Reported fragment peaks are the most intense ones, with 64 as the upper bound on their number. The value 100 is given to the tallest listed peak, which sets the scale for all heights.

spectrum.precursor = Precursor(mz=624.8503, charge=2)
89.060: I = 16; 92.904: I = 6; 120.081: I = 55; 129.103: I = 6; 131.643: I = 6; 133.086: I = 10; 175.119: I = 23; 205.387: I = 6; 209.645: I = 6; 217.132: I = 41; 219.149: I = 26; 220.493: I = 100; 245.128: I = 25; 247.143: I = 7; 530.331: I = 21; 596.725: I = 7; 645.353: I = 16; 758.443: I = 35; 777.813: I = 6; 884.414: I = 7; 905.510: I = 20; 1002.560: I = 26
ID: FVPFLDIIER
Match confidence: secure, 99%
Elemental formula: C61H93N13O15
Precursor error: -4.3 ppm
Explained intensity: 63%
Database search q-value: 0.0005
Organism: Plasmodium falciparum
Observed mass: 1247.686 Da
Residues the ladder does not order: F1-V2, I7-E9
Peak assignments: 175.119 = y1, 530.331 = y4, 645.353 = y5, 758.443 = y6, 905.510 = y7, 1002.560 = y8, 247.143 = b2, 219.149 = a2, 217.132 = int PF-CO, 245.128 = int PF, 120.081 = F immonium

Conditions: Source species: Plasmodium falciparum 3D7. Conditions of this sample: material: asexual blood-stage parasites (saponin-isolated); genotype: PfCullin-2-cDDHA knock-in (HA-tagged); treatment: bait PfCullin-2-HA; extract: anti-HA immunoprecipitate. Peptides were produced with trypsin as the protease. Measured on Q Exactive HF (HCD).